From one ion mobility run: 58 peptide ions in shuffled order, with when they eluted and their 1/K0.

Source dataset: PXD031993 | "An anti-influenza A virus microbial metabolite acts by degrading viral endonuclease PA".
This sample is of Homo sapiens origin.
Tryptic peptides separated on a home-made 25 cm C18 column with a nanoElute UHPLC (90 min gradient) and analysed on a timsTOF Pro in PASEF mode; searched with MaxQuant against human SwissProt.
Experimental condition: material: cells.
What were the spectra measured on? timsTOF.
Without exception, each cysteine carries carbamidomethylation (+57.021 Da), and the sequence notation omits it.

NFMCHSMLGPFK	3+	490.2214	47.8	0.768
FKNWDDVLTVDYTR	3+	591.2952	57.6	0.826
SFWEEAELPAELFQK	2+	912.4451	82.4	1.127
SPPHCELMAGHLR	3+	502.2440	18.3	0.807
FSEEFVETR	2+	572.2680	32.7	0.892
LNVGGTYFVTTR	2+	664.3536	46.6	0.980
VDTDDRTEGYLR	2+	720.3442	17.2	1.007
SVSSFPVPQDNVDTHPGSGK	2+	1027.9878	32.8	1.177
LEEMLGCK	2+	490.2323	23.3	0.840
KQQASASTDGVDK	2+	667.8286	6.9	0.937
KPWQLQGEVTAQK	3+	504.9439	25.9	0.790
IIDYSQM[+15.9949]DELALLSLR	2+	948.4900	76.4	1.152
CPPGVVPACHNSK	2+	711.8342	9.8	0.994
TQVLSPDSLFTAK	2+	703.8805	58.8	1.013
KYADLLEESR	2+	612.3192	26.9	0.942
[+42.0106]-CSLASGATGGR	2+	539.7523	22.7	0.918
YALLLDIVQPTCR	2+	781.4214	75.6	1.056
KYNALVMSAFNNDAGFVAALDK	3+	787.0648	74.6	0.953
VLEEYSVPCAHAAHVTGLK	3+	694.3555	33.6	0.914
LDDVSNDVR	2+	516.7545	13.8	0.859
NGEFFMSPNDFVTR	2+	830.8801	66.2	1.079
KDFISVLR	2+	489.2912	38.5	0.845
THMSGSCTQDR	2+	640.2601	6.7	0.928
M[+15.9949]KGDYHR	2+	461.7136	0.7	0.795
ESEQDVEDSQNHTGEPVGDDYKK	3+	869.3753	11.6	0.990
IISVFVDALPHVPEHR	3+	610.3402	61.2	0.905
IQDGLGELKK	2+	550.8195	18.8	0.907
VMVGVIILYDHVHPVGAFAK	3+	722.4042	71.5	0.976
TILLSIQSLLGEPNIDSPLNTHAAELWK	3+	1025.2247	87.9	1.132
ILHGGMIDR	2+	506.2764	16.0	0.869
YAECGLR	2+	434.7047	11.2	0.785
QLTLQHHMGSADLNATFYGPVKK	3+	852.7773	38.7	1.109
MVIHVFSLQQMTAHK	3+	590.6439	51.4	0.862
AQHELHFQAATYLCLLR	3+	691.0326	60.7	0.952
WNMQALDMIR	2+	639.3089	67.0	0.945
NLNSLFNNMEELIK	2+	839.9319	84.2	1.110
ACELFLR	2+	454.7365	38.9	0.815
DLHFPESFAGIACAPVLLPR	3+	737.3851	83.0	0.915
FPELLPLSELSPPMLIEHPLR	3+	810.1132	87.9	0.957
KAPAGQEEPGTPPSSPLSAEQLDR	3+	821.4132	33.5	0.938
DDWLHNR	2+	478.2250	20.0	0.827
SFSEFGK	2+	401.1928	21.9	0.768
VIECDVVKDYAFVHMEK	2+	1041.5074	49.1	1.242
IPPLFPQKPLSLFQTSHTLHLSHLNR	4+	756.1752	63.5	0.999
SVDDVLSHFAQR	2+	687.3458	49.6	1.032
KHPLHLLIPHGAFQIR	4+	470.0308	38.6	0.865
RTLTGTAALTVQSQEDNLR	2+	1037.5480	35.0	1.201
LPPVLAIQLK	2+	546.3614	66.1	0.895
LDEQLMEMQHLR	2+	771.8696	41.5	1.088
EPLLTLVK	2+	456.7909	50.8	0.818
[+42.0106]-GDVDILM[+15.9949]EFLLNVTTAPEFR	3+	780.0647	88.6	0.938
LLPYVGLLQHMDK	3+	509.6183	67.9	0.852
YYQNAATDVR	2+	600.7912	13.6	0.955
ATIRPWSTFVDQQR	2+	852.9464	46.4	1.112
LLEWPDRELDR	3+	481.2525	46.0	0.764
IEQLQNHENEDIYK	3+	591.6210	20.4	0.845
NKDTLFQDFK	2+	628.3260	36.3	0.950
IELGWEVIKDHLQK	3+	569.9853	58.5	0.838